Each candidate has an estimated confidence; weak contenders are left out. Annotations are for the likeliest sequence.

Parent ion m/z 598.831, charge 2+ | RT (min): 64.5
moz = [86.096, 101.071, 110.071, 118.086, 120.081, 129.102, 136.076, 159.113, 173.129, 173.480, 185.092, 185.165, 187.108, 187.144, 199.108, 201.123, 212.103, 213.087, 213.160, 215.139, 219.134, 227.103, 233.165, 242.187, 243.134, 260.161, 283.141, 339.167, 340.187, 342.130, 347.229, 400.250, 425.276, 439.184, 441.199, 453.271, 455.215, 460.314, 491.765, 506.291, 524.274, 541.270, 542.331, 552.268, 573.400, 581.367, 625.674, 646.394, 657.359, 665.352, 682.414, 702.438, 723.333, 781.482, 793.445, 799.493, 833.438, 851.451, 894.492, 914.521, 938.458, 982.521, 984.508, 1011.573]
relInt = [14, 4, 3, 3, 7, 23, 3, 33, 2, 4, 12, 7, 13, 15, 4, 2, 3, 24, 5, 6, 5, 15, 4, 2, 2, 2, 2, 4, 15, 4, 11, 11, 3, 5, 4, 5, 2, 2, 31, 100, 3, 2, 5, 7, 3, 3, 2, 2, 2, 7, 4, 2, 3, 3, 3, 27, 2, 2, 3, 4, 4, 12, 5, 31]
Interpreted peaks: 542.331 y(5), 657.359 y(6), 982.521 y(9), 491.765 y(9)++, 215.139 b(2), 242.187 y(2)-H2O, 524.274 b(10)-H2O++, 187.144 a(2), 86.096 L/I immonium
Proposed sequence: TIPDIDPNAKL - 90%
Modifications: none
Explained intensity: 16%
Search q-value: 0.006
Protein's organism: Homo sapiens

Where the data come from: The sample was prepared from Homo sapiens. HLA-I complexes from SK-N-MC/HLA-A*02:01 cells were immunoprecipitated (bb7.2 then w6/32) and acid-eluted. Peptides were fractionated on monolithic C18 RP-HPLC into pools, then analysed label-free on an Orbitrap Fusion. Sample conditions: run type: fraction series; strain: SK-N-MC expressing HLA-A*02:01; material: cells; health: Ewing sarcoma; treatment: interferon gamma; dose: 100 IU/mL; time: 24 h; extract: HLA class I peptides (bb7.2 immunoprecipitation); fraction: 10. Protease digestion: not performed. For these measurements the instrument was Orbitrap Fusion and fragmentation was done by HCD.